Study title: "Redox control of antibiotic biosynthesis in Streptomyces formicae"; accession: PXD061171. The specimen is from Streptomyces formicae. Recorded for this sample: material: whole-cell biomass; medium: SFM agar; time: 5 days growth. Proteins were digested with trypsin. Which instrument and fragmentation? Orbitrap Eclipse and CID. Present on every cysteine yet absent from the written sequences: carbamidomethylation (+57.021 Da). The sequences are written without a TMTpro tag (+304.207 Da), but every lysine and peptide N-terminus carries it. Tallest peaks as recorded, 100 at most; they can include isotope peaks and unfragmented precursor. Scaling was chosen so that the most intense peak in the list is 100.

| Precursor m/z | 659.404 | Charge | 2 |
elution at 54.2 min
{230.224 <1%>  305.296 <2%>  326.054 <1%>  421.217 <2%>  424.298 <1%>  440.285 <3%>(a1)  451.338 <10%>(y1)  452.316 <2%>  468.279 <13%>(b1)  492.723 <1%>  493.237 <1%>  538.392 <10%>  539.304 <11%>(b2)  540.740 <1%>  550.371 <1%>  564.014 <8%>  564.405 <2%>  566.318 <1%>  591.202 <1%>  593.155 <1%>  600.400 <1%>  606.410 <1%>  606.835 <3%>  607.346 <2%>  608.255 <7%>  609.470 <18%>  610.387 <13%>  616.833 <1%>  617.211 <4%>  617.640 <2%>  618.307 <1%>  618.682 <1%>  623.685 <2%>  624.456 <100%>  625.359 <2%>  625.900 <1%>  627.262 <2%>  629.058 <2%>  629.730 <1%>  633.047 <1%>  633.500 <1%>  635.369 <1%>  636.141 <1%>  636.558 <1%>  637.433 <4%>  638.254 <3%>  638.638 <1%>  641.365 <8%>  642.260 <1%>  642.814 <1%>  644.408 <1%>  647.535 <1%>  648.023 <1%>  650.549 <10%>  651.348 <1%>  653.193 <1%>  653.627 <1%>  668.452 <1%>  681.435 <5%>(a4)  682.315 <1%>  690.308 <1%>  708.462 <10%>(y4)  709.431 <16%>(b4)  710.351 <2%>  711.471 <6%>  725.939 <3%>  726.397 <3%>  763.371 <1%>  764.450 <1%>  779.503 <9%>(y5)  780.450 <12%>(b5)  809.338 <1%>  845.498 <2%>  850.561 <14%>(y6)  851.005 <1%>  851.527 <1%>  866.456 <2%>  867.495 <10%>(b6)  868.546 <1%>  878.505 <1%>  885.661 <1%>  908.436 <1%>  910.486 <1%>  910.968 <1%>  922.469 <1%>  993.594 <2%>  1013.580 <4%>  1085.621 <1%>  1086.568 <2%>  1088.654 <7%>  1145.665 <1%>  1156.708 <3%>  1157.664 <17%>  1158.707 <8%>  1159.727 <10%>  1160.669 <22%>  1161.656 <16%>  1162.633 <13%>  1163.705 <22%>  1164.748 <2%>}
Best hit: YAAVASK
Match confidence: 0.99
Mods: only the fixed ones
Molecular formula: C48[13C]14H102N10[15N]4O16
Theoretical neutral mass: 1316.7949 Da
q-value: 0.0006